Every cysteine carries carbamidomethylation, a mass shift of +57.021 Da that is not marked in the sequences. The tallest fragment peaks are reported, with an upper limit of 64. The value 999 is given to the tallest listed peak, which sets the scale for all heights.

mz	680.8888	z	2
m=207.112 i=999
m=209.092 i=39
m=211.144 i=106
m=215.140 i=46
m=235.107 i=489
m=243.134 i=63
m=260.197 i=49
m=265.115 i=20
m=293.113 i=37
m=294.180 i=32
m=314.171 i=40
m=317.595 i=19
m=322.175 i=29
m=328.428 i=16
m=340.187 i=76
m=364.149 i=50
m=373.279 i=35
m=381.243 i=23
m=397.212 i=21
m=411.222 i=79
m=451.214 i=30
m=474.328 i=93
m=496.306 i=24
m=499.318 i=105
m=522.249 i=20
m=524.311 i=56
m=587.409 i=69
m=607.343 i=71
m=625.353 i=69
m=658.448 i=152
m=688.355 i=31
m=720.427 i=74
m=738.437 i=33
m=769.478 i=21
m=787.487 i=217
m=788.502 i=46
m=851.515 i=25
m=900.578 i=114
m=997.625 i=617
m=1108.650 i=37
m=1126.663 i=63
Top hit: AYEPLEALTLLK
Probability: 99%
Modifications: none | Calculated monoisotopic mass: 1359.7650 Da | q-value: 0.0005 | Neutral mass: 1359.763 Da | Order not fixed by the main ion series: A1-Y2, L11-K12
Peak annotations: 260.197 is y2 +LK; 373.279 is y3 +L; 474.328 is y4 +T; 587.409 is y5 +L; 658.448 is y6 +A; 787.487 is y7 +E; 900.578 is y8 +L; 997.625 is y9 +P; 499.318 is y9^2+; 1126.663 is y10 +E; 235.107 is b2 +AY; 364.149 is b3 +E; 769.478 is y7-H2O; 1108.650 is y10-H2O; 207.112 is a2; 211.144 is PL internal; 215.140 is LT internal; 243.134 is LE internal; 265.115 is YE-CO internal; 293.113 is YE internal; 314.171 is LEA internal; 322.175 is EPL-H2O internal; 340.187 is EPL internal; 411.222 is PLEA internal; 625.353 is PLEALT internal

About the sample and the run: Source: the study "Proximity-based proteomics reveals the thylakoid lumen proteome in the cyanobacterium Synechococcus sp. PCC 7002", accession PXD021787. Species in the dataset: Synechococcus sp. and Picosynechococcus sp. PCC 7002. Recorded for this sample: strain: PCC 7002; material: cells; medium: A+ medium, 37 °C, continuous light; treatment: biotin-phenol 2.5 mM 30 min then H2O2 10 mM 1 min (APEX2 labelling); extract: streptavidin enrichment of biotinylated proteins, on-bead trypsin digest. Peptides were generated by digestion with trypsin. Acquired on Q Exactive HF-X. Note that fragments of known charge are reported as if singly charged.